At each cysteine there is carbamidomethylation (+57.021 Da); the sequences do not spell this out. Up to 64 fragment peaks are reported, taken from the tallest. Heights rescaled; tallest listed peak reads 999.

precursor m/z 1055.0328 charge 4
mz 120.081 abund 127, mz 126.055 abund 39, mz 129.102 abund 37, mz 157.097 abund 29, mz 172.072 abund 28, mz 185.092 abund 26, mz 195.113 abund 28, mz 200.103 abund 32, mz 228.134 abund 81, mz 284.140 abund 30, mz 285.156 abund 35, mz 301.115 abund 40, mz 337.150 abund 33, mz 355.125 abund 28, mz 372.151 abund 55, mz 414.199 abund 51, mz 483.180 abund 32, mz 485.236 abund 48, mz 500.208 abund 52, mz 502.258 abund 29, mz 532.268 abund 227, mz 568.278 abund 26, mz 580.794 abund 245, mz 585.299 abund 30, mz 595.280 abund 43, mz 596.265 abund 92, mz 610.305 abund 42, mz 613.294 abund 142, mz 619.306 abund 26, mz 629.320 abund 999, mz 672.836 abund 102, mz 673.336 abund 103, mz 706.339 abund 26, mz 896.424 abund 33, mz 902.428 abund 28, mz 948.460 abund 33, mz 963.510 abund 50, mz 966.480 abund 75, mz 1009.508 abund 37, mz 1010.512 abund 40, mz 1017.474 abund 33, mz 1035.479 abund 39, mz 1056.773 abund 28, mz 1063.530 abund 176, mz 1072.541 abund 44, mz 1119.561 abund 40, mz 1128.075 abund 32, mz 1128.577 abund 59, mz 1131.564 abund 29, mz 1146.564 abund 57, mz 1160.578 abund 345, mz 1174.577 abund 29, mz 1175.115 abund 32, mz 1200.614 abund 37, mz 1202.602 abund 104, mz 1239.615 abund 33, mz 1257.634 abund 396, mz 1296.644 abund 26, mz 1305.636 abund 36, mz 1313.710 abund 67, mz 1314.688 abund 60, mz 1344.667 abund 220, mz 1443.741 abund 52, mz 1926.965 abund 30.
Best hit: INGEAQPWLSTSTEGLKIPMTPTSSFVSPPPPTASPHSNR 90%
Modified residues: none; Calculated monoisotopic mass: 4216.0899 Da; Mass error: +2.9 ppm; Share of listed intensity explained: 84%; Organism: Homo sapiens; Neutral mass: 4216.102 Da
Ion assignments:
mz 120.081 abund 127 imm(F), mz 126.055 abund 39 n/a, mz 129.102 abund 37 n/a, mz 157.097 abund 29 internal SP-CO, mz 172.072 abund 28 internal NG, mz 185.092 abund 26 internal SP, mz 195.113 abund 28 internal PP, mz 200.103 abund 32 internal AQ, mz 228.134 abund 81 b2, mz 284.140 abund 30 internal PW, mz 285.156 abund 35 b3, mz 301.115 abund 40 internal NGE, mz 337.150 abund 33 n/a, mz 355.125 abund 28 n/a, mz 372.151 abund 55 internal NGEA, mz 414.199 abund 51 b4, mz 483.180 abund 32 n/a, mz 485.236 abund 48 b5, mz 500.208 abund 52 n/a, mz 502.258 abund 29 n/a, mz 532.268 abund 227 y10^2+, mz 568.278 abund 26 n/a, mz 580.794 abund 245 y11^2+, mz 585.299 abund 30 a6, mz 595.280 abund 43 b6-H2O, mz 596.265 abund 92 b6-NH3, mz 610.305 abund 42 y5, mz 613.294 abund 142 b6, mz 619.306 abund 26 internal PTSSFV, mz 629.320 abund 999 y12^2+, mz 672.836 abund 102 y13^2+, mz 673.336 abund 103 y13^2+ 13C, mz 706.339 abund 26 n/a, mz 896.424 abund 33 b8, mz 902.428 abund 28 n/a, mz 948.460 abund 33 y9-H2O, mz 963.510 abund 50 b18^2+, mz 966.480 abund 75 y9, mz 1009.508 abund 37 b9, mz 1010.512 abund 40 b9 13C, mz 1017.474 abund 33 n/a, mz 1035.479 abund 39 n/a, mz 1056.773 abund 28 n/a, mz 1063.530 abund 176 y10, mz 1072.541 abund 44 n/a, mz 1119.561 abund 40 b21-NH3^2+, mz 1128.075 abund 32 b21^2+, mz 1128.577 abund 59 b21^2+ 13C, mz 1131.564 abund 29 n/a, mz 1146.564 abund 57 y22^2+, mz 1160.578 abund 345 y11, mz 1174.577 abund 29 n/a, mz 1175.115 abund 32 n/a, mz 1200.614 abund 37 n/a, mz 1202.602 abund 104 n/a, mz 1239.615 abund 33 y12-H2O, mz 1257.634 abund 396 y12, mz 1296.644 abund 26 n/a, mz 1305.636 abund 36 b25-NH3^2+, mz 1313.710 abund 67 n/a, mz 1314.688 abund 60 y25-H2O^2+, mz 1344.667 abund 220 y13, mz 1443.741 abund 52 y14, mz 1926.965 abund 30 n/a.

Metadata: The sample analysed here came from Homo sapiens. Conditions of this sample: extract: whole proteome; method: triplex SILAC (light/medium/heavy), basic reversed-phase fractionation, Q Exactive; silac mix: light DMSO, medium lenalidomide 1 uM, heavy lenalidomide 10 uM; fraction: 01. The proteins were cleaved with trypsin. Fragmented using HCD.